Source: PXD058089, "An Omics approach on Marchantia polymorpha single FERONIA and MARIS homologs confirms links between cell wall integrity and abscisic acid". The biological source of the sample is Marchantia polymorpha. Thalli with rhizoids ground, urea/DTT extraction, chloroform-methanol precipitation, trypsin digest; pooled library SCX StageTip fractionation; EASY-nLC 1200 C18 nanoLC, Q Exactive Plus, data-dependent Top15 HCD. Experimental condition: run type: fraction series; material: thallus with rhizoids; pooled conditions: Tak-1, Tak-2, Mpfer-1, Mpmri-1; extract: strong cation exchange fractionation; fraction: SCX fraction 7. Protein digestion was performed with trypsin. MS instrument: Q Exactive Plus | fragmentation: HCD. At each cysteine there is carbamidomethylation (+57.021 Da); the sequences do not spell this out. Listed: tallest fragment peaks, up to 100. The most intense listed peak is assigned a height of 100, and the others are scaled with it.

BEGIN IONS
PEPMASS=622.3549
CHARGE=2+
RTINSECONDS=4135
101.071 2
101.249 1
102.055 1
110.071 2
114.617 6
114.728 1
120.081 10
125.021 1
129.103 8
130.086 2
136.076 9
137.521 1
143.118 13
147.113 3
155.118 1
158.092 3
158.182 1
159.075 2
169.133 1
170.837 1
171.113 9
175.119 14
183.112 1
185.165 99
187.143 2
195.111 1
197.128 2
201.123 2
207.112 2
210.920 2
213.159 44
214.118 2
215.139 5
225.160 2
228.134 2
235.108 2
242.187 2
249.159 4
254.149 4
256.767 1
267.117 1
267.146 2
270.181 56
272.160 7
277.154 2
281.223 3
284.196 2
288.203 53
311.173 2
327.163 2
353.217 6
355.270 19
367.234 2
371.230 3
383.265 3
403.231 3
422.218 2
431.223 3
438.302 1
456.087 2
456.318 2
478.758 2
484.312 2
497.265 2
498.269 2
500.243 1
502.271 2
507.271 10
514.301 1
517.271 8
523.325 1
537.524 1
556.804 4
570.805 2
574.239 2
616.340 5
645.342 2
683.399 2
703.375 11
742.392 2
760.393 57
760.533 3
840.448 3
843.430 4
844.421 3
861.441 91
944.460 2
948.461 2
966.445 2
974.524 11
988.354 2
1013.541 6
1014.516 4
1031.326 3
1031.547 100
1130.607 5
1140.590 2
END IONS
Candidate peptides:
1. LVGLTGSVNDIR	very strong, 99%
Mods: none
Precursor mass error: +1.6 ppm
Explained intensity: 84%
Protein match: Thioredoxin domain-containing protein (AXG93_872s1270, A0A176VJL9)
Position in protein: 212-223
Measured neutral mass: 1242.695 Da
Residues the ladder does not order: none
Fragment annotation: y1 +R 175.119 | y2 +I 288.203 | y3 +D 403.231 | y4 +N 517.271 | y5 +V 616.340 | y6 +S 703.375 | y7 +G 760.393 | y8 +T 861.441 | y8^2 431.223 | y9 +L 974.524 | y10 +G 1031.547 | y11 +V 1130.607 | b2 +LV 213.159 | b3 +G 270.181 | b4 +L 383.265 | b5 +T 484.312 | y1-17 158.092 | y4-17 500.243 | y8-18 843.430 | y8-17 844.421 | y8-18^2 422.218 | y9-18^2 478.758 | y10-18 1013.541 | y10-17 1014.516 | y10-18^2 507.271 | y11-18^2 556.804 | b6-18 523.325 | a2 185.165 | a3 242.187 | a4 355.270 | a5 456.318 | int GL-28 143.118 | int TG 159.075 | int GL 171.113 | int LT-28 187.143 | int LT-18 197.128 | int VN 214.118 | int LT 215.139 | int GLT-18 254.149 | int GLT 272.160 | int VGLT 371.230